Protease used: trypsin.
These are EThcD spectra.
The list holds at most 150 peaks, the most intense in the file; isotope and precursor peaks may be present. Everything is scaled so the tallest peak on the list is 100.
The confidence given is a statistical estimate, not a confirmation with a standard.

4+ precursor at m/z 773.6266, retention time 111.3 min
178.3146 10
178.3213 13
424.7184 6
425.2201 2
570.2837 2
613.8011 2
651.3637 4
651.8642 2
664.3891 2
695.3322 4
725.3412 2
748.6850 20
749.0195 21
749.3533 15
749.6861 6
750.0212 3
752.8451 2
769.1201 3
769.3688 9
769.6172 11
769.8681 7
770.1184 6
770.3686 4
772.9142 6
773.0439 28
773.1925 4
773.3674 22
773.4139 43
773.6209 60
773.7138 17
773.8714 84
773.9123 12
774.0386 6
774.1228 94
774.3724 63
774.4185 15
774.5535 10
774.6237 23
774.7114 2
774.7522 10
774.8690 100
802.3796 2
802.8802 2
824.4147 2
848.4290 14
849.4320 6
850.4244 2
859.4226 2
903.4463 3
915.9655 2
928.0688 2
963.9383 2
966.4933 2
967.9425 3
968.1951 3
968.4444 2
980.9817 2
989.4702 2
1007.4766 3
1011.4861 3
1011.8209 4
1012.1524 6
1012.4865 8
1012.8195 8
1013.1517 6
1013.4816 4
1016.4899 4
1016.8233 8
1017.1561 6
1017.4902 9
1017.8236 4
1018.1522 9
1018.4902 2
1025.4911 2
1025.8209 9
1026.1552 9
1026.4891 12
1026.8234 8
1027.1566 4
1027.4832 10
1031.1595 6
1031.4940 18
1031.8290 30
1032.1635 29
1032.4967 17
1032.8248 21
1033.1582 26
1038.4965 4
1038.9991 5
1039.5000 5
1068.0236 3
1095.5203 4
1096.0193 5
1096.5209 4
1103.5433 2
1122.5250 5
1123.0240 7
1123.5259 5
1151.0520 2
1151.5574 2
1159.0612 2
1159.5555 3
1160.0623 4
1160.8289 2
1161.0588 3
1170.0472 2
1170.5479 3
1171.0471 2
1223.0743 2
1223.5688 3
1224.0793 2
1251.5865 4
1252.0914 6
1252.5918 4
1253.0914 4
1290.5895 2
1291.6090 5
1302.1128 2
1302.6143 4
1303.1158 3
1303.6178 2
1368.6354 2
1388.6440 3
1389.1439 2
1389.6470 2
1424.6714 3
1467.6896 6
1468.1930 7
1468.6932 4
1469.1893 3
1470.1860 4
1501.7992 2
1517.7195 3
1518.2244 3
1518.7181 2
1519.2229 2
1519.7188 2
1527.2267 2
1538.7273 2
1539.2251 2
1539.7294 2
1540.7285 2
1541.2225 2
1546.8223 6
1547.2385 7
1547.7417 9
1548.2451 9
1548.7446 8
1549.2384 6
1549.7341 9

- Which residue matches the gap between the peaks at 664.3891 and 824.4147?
  Peak-to-peak difference 160.0256; matches cysteine (C) with carbamidomethylation, residue mass 160.0306.

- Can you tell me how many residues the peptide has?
  Peptide length = 28 residues.

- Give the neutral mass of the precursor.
  The value is 3090.477 Da, the product of (m/z − 1.00728) and 4.

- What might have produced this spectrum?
  * QGKVPHC[+57.0215]DLSSYDVIIMDNAPSGTMLSR: very likely, 90%

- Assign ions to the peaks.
  * 848.43 = y8+
* 424.72 = y8++
* 903.45 = z9+
* 1122.53 = b10+
* 748.69 = b20+++
* 664.39 = c6+
* 824.41 = c7+
* 570.28 = c10++
* 613.80 = c11++
* 695.33 = c12++
* 752.85 = c13++
* 802.38 = c14++
* 980.98 = c17++
* 1038.50 = c18++
* 1095.52 = c19++
* 1251.59 = c23++
* 1302.11 = c24++
* 1467.69 = c27++
* 1388.64 = c12-H+
* 769.12 = precursor-H2O++++
* 769.37 = precursor-NH3++++
* 773.62 = precursor++++
* 1031.16 = precursor+++
* 425.22 = y8++ isotope
* 749.02 = b20+++ isotope
* 749.35 = b20+++ 2nd isotope
* 749.69 = b20+++ 3rd isotope
* 769.62 = precursor-NH3++++ isotope
* 769.87 = precursor-NH3++++ 2nd isotope
* 770.12 = precursor-NH3++++ 3rd isotope
* 773.87 = precursor++++ isotope
* 774.12 = precursor++++ 2nd isotope
* 774.37 = precursor++++ 3rd isotope
* 802.88 = c14++ isotope
* 849.43 = y8+ isotope
* 1031.49 = precursor+++ isotope
* 1031.83 = precursor+++ 2nd isotope
* 1032.16 = precursor+++ 3rd isotope
* 1039.00 = c18++ isotope
* 1039.50 = c18++ 2nd isotope
* 1096.02 = c19++ isotope
* 1096.52 = c19++ 2nd isotope
* 1123.53 = b10+ isotope
* 1252.09 = c23++ isotope
* 1252.59 = c23++ 2nd isotope
* 1253.09 = c23++ 3rd isotope
* 1302.61 = c24++ isotope
* 1303.12 = c24++ 2nd isotope
* 1303.62 = c24++ 3rd isotope
* 1389.65 = c12-H+ isotope
* 1468.19 = c27++ isotope
* 1468.69 = c27++ 2nd isotope
* 1469.19 = c27++ 3rd isotope